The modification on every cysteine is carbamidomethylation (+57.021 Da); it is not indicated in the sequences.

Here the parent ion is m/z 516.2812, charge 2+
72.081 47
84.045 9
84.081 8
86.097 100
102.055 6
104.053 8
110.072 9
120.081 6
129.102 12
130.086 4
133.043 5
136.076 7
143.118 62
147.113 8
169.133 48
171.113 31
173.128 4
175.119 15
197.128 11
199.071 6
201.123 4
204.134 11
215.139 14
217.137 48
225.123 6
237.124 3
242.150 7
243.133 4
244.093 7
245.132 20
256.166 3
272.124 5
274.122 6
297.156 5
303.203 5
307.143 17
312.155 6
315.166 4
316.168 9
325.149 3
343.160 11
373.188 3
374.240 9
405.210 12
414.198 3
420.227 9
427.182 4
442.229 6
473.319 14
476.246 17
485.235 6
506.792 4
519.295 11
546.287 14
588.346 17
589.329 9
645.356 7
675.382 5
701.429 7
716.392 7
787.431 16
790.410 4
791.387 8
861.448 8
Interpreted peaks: y1 +K at 147.113; y2 +C at 307.143; y3 +L at 420.227; y4 +V at 519.295; y6 +GV at 675.382; y7 +D at 790.410; y8 +A at 861.448; b2 +AV at 171.113; b3 +A at 242.150; b5 +DG at 414.198; y1-H2O at 129.102; y1-NH3 at 130.086; a2 at 143.118; ADG internal at 244.093; GVV internal at 256.166; DGV internal at 272.124; VADG internal at 343.160; VLC internal at 373.188; immonium V at 72.081; immonium K-NH3 at 84.081; immonium L/I at 86.097; immonium C(cam) at 133.043
Top hit: AVADGVVLCK (99%)
Modified residues: only the fixed ones
Monoisotopic mass: 1030.5481 Da
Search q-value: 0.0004
Stretches of unproven order: A1-V2
Likely co-fragmented peptide: ELSDLATER (2+), giving y1 at 175.119; b2 at 243.133; y3 at 405.210; y4 at 476.246; y5 at 589.329; y7 at 791.387

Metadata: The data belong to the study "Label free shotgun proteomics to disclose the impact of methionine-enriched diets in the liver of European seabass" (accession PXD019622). Source organism: Dicentrarchus labrax. Experimental condition: material: liver; time: 85 days of feeding. The digestion used trypsin. Analysis was carried out on Q Exactive.